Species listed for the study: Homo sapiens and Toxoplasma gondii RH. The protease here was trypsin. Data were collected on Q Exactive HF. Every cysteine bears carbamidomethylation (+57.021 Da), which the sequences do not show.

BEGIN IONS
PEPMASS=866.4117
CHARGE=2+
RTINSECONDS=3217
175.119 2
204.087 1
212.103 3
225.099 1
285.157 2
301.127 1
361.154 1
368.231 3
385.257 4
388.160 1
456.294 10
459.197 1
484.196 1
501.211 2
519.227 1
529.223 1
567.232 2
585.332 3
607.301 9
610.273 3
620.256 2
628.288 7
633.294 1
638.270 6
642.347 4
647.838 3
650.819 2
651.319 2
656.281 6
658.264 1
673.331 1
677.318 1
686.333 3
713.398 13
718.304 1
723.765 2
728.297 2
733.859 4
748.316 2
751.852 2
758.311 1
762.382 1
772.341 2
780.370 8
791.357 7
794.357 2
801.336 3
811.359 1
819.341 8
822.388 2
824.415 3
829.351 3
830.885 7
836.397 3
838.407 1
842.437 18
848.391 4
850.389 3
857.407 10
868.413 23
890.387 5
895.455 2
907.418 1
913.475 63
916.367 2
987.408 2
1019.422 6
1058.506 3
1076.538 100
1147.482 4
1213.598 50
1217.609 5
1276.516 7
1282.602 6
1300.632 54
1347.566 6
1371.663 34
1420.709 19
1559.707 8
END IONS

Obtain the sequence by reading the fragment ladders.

Neutral mass 1730.809 Da (precursor m/z 866.4117, 2+).

y ladder (C-terminus first), start = water + proton (19.018):
y1 175.119: +156.101 = R
y3 385.257: +210.138 = a gap, perhaps L/I + P
y4 456.294: +71.037 = A
y5 585.332: +129.038 = E
y6 713.398: +128.066 = Q
y7 842.437: +129.039 = E
y8 913.475: +71.038 = A
y9 1076.538: +163.063 = Y
y10 1213.598: +137.060 = H
y11 1300.632: +87.034 = S
y12 1371.663: +71.031 = A
y14 1559.707: +188.044 = a gap, perhaps G + M
Intact peptide (MH+) less the final y ion: 172.11 = a stretch of undetermined residues

b series from the N-terminal end, starting value H+ (1.007):
b ion 361.154: +360.147 = a stretch of undetermined residues
b ion 519.227: +158.073 = a gap, perhaps A + S, or G + T
b ion 656.281: +137.054 = H
b ion 819.341: +163.060 = Y
b ion 890.387: +71.046 = A
b ion 1019.422: +129.035 = E
b ion 1147.482: +128.060 = Q
b ion 1276.516: +129.034 = E
b ion 1347.566: +71.050 = A
Gap between the last b ion and the whole peptide (MH+, less water): 366.24 = a stretch of undetermined residues

These steps get as far as <gap 172.11><gap 188.044>ASHYAEQEA<gap 210.138>R, leaving the gaps open.

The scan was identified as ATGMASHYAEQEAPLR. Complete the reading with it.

AT accounts for the 172.11 gap (calc. 172.085).
GM accounts for the 188.044 gap (calc. 188.062).
PL accounts for the 210.138 gap (calc. 210.137).
Its calculated mass is 1730.805 Da, and the precursor gives 1730.809.

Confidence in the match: near certain, 99%
Labelled peaks: 175.119 (y1), 212.103 (b3-18), 225.099 (int SH), 301.127 (int HY), 361.154 (b4), 368.231 (y3-17), 385.257 (y3), 388.160 (int SHY), 456.294 (y4), 459.197 (int ASHY), 501.211 (b6-18), 519.227 (b6), 585.332 (y5), 607.301 (y10(2+)), 628.288 (a7), 638.270 (b7-18), 650.819 (y11(2+)), 651.319 (y11(2+) 13C), 656.281 (b7), 686.333 (y12(2+)), 713.398 (y6), 751.852 (y13(2+)), 780.370 (y14(2+)), 801.336 (b8-18), 819.341 (b8), 822.388 (y15-17(2+)), 824.415 (y7-18), 830.885 (y15(2+)), 842.437 (y7), 857.407 (prec-18(2+)), 890.387 (b9), 895.455 (y8-18), 913.475 (y8), 1019.422 (b10), 1076.538 (y9), 1147.482 (b11), 1213.598 (y10), 1276.516 (b12), 1282.602 (y11-18), 1300.632 (y11), 1347.566 (b13), 1371.663 (y12), 1559.707 (y14)